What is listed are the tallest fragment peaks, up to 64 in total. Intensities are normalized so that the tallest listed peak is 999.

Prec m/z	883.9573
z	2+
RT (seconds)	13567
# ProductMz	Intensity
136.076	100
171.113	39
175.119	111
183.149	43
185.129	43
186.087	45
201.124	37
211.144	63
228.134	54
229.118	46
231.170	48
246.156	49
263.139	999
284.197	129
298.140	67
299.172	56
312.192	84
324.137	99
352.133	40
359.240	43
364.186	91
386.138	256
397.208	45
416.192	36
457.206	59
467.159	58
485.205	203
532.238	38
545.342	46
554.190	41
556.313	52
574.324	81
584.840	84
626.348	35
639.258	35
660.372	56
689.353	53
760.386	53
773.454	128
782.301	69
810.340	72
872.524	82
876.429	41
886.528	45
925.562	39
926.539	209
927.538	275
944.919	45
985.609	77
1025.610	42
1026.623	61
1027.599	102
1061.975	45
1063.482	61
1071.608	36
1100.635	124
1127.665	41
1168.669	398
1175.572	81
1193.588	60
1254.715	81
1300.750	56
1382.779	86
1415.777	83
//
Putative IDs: {"[+57.0215]-MYDSLDLVIDSIVAR": 0.70}
Peaks accounted for:
284.197  internal-IVA
773.454  y7
1100.635  y10
175.119  y1
136.076  immonium Y
324.137  a2
1415.777  y13
872.524  y8
985.609  y9
782.301  b6
467.159  b3
1300.750  y12
660.372  y6
246.156  y2
545.342  y5
554.190  b4
352.133  b2

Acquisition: enzyme=trypsin. Recorded with HCD fragmentation (instrument: Q Exactive).